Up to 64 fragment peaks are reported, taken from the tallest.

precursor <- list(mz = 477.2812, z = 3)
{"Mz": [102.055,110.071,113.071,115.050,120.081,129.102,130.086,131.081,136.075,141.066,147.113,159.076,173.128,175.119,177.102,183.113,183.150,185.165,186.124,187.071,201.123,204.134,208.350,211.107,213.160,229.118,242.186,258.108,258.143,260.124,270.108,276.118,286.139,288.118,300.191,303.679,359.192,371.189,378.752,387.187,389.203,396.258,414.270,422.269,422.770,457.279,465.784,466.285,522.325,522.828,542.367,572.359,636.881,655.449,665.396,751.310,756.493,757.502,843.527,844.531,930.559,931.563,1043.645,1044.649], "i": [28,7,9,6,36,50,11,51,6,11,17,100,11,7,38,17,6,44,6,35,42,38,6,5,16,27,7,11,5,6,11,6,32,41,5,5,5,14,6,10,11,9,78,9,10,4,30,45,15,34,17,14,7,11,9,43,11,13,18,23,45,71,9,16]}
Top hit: TGEVISSTLKPIGK - near certain
Calculated monoisotopic mass: 1428.8188 Da
Mass error: +2.1 ppm
Bonds covered: 11 of 13
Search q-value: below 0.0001
Source protein: Enoyl-[acyl-carrier-protein] reductase [NADH] (fabV, A0AAW3NWH1)
Position in protein: 149-162
Peaks accounted for: immonium E (102.055) | y1-H2O (129.102) | y1-NH3 (130.086) | a2 (131.081) | b2-H2O (141.066) | y1 (147.113) | b2 (159.076) | internal IS-CO (173.128) | internal IS-H2O (183.113) | internal VI-CO (185.165) | y2-H2O (186.124) | internal GE (187.071) | internal IS (201.123) | y2 (204.134) | internal EV-H2O (211.107) | internal VI (213.160) | internal EV (229.118) | internal LK (242.186) | internal SST-H2O (258.108) | a3 (260.124) | b3-H2O (270.108) | internal SST (276.118) | internal GEV (286.139) | b3 (288.118) | y3-NH3 (300.191) | a4 (359.192) | y7(2+) (378.752) | b4 (387.187) | internal ISST (389.203) | y4-H2O (396.258) | y4 (414.270) | y8(2+) (422.269) | y8(2+) 13C (422.770) | y9(2+) (465.784) | y10(2+) (522.325) | y5 (542.367) | y6 (655.449) | y7 (756.493) | y8 (843.527) | y9 (930.559) | y10 (1043.645)

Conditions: Sampled organism(s): Burkholderia sp. H5.7(2011). Digestion of the proteins employed trypsin. The peptides were measured on Q Exactive.